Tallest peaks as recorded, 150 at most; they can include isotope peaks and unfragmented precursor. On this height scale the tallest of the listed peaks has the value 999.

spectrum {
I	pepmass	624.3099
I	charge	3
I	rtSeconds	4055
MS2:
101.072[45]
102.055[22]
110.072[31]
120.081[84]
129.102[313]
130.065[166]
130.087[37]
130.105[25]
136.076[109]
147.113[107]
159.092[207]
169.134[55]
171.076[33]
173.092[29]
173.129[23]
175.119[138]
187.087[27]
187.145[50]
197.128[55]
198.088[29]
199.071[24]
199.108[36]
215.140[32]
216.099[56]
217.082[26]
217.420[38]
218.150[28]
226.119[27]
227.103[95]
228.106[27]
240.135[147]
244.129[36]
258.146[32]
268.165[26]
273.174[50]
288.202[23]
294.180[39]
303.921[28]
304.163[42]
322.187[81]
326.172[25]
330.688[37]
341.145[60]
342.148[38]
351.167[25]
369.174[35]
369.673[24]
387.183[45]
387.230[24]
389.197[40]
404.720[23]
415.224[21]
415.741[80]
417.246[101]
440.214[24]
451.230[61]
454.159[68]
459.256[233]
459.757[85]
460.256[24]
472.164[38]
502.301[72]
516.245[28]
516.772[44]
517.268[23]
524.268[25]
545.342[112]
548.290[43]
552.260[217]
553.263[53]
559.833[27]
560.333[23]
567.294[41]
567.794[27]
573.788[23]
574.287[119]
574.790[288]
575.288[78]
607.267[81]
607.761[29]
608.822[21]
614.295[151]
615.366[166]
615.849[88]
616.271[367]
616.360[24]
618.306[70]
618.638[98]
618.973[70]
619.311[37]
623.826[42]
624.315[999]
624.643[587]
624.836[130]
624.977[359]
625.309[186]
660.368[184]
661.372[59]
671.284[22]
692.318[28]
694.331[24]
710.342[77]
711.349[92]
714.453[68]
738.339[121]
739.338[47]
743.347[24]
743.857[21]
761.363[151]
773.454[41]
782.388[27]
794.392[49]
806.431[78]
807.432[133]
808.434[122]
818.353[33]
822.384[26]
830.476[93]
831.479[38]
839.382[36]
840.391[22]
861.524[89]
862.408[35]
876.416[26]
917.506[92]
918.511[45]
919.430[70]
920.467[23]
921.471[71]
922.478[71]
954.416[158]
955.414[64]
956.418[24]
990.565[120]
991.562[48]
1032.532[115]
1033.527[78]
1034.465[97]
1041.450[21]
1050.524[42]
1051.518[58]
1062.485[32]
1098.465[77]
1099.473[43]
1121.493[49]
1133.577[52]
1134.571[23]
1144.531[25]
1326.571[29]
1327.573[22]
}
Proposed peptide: RTMYWTDSGLDKIER (confidence 99%)
Modified residues: none; Chemical formula: C81H127N23O26S; Share of listed intensity explained: 32%; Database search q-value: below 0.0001; Measured neutral mass: 1869.908 Da; Order not fixed by the main ion series: R1-M3
Fragment annotation:
y1+: 175.12
y2+: 304.16
y3+: 417.25
y4+: 545.34
y4++: 273.17
y5+: 660.37
y5++: 330.69
y6+: 773.45
y6++: 387.23
y7+: 830.48
y7++: 415.74
y8+: 917.51
y8++: 459.26
y9+: 1032.53
y9++: 516.77
y10+: 1133.58
y10++: 567.29
b3+: 389.20
b4+: 552.26
b5+: 738.34
b6+: 839.38
b7+: 954.42
b8+: 1041.45
b9+: 1098.47
b11+: 1326.57
a4+: 524.27
a5+: 710.34
prec-H2O+++: 618.31
prec-NH3+++: 618.64
SGL-H2O internal: 240.14
SGL internal: 258.15
E immonium: 102.06
Y immonium: 136.08
W immonium: 159.09
y8++ iso1: 459.76
y8++ iso2: 460.26
b4+ iso1: 553.26
y10++ iso1: 567.79
prec-NH3+++ iso1: 618.97
prec-NH3+++ iso2: 619.31
y5+ iso1: 661.37
b5+ iso1: 739.34
y7+ iso1: 831.48
b6+ iso1: 840.39
y8+ iso1: 918.51
b7+ iso1: 955.41
b7+ iso2: 956.42
y9+ iso1: 1033.53
b9+ iso1: 1099.47
y10+ iso1: 1134.57
b11+ iso1: 1327.57

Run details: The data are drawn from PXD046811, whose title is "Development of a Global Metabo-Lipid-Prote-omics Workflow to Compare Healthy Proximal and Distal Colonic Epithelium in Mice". Taxon: Mus musculus. Experimental condition: genotype: wild type; health: healthy. enzyme=trypsin. The fragmentation method was HCD, and the measurements were made on Q Exactive HF-X.